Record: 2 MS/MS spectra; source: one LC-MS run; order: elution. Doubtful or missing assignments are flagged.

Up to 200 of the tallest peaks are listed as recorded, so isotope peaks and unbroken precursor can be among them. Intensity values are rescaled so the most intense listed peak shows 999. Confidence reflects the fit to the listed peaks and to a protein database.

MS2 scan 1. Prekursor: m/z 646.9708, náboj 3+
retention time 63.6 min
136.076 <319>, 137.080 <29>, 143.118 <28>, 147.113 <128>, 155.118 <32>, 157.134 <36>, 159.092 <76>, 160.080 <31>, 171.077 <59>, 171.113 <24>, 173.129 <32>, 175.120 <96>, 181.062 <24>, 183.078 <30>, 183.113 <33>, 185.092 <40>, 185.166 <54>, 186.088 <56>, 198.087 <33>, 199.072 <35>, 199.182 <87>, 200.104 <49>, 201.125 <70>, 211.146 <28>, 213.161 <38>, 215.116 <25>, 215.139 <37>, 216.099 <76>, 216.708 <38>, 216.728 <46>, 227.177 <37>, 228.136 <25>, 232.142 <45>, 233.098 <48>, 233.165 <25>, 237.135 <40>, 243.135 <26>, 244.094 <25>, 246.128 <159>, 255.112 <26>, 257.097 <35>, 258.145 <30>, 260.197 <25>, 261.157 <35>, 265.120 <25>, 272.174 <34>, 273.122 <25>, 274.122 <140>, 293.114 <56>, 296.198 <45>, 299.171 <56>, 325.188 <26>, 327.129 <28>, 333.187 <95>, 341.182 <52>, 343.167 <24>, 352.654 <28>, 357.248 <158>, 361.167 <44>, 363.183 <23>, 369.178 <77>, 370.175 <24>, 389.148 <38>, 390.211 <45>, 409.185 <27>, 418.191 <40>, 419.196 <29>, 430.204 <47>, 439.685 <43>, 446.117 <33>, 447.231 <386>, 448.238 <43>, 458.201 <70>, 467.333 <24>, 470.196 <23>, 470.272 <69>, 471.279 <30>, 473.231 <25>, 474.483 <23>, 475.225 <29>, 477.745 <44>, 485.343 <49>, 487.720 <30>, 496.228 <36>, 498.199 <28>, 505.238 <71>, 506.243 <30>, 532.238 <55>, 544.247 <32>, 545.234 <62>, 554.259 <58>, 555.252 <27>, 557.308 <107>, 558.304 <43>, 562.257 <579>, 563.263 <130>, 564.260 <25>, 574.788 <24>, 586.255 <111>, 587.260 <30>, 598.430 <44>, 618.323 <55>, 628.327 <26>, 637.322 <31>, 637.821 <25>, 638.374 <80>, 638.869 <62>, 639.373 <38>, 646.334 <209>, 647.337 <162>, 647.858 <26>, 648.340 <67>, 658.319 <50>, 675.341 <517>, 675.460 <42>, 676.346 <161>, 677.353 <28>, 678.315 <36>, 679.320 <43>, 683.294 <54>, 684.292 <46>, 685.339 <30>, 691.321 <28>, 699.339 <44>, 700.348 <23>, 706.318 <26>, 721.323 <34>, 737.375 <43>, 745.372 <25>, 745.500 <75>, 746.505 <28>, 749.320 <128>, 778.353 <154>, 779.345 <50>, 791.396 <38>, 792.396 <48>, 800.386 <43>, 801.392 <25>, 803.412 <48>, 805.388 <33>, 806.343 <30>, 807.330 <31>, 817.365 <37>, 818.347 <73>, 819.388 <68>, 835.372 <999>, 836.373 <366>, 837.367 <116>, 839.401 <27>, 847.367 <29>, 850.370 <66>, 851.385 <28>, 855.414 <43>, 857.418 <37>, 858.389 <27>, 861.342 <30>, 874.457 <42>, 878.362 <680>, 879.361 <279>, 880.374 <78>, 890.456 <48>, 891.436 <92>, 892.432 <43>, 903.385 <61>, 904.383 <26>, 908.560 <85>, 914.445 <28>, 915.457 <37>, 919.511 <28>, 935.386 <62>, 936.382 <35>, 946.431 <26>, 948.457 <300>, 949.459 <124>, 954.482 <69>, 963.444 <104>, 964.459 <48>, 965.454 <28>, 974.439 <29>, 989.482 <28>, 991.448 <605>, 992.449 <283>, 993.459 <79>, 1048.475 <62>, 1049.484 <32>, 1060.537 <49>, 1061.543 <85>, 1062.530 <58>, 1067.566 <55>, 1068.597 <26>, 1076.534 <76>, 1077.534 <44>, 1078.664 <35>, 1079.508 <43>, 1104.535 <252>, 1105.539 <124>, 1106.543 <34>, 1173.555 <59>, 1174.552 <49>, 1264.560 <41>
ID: none found

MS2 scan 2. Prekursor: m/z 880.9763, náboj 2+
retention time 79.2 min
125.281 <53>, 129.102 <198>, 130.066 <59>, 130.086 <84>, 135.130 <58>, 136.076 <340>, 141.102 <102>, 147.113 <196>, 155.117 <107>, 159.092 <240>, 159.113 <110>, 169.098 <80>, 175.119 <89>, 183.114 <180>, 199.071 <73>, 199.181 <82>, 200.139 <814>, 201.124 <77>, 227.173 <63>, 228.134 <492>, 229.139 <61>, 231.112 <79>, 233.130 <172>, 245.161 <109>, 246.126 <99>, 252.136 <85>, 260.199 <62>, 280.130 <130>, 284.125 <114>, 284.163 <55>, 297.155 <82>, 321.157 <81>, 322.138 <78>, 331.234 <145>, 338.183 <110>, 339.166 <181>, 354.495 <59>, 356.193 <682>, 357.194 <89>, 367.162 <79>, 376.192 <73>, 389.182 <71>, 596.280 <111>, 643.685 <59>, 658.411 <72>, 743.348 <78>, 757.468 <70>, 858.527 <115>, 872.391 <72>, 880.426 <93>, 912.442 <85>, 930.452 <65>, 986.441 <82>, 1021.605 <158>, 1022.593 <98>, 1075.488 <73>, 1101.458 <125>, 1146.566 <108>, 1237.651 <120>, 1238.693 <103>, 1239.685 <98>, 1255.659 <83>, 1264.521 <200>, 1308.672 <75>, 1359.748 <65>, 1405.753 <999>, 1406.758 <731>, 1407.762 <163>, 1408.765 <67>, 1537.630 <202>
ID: NLQPASEYTVS[+27.9949]LVAIK (0.85)
PTMs: formylation on S11; Cleavages seen: 8 of 15; Protein match: Fibronectin (FN1, P02751); Taxon: Homo sapiens
Ion assignments: 129.102 (y1-H2O); 130.086 (y1-NH3); 136.076 (immonium Y); 141.102 (internal PA-CO); 147.113 (y1); 169.098 (internal PA); 183.114 (internal TV-H2O); 200.139 (a2); 201.124 (internal TV); 228.134 (b2); 229.139 (b2 iso1); 260.199 (y2); 297.155 (internal QPA); 331.234 (y3); 338.183 (b3-H2O); 339.166 (b3-NH3); 356.193 (b3); 357.194 (b3 iso1); 658.411 (y6); 858.527 (y8); 1237.651 (y11); 1405.753 (y13); 1406.758 (y13 iso1); 1407.762 (y13 iso2); 1408.765 (y13 iso3)

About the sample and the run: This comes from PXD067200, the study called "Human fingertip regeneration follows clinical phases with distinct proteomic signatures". Biological source: Homo sapiens. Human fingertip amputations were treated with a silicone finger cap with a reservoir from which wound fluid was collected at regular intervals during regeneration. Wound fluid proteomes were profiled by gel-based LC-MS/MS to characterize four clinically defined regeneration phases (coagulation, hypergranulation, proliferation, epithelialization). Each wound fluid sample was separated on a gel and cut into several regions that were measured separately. Sample conditions: material: wound fluid; clinical group: fingertip amputation wound; treatment: silicone finger cap. Enzyme: trypsin. Spectrometer: Q Exactive HF.